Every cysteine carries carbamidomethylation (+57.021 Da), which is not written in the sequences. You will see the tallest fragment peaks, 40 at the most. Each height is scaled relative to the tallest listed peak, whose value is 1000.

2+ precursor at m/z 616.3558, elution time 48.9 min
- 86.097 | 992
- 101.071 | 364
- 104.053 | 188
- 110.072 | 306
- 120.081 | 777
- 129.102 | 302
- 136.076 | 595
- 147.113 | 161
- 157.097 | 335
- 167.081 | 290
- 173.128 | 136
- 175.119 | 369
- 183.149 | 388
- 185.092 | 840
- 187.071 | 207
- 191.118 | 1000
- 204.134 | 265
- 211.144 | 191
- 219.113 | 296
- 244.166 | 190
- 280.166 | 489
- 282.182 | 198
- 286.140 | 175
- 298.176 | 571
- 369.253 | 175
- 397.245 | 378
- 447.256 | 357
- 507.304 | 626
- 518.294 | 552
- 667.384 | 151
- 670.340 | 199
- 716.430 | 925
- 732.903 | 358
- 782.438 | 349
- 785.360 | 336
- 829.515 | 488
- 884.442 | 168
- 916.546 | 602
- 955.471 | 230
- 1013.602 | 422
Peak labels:
mz,ion
147.113,y1
204.134,y2
447.256,y5
518.294,y6
716.430,y8
829.515,y9
916.546,y10
1013.602,y11
507.304,y11^2+
219.113,b2
129.102,y1-H2O
191.118,a2
157.097,internal VG
167.081,internal PS-H2O
185.092,internal PS
280.166,internal PSI-H2O
298.176,internal PSI
397.245,internal PSIV
86.097,immonium L/I
120.081,immonium F
Shortlist: {"AFPSIVVAGSVGK": "99%"}
Modifications: none
Elemental formula: C57H94N14O16
Precursor mass error: -0.1 ppm
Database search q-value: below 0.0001
Source protein: Folylpolyglutamate synthase (FRAAL1914, Q0RPG9)
Measured neutral mass: 1230.697 Da
Residues whose order the peaks leave open: A1-F2, G9-V11

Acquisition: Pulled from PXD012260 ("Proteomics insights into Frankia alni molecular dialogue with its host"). Sample from Frankia alni ACN14a. The sample: strain: ACN14a. Enzyme used for proteolysis: trypsin. The instrument in this experiment was Q Exactive.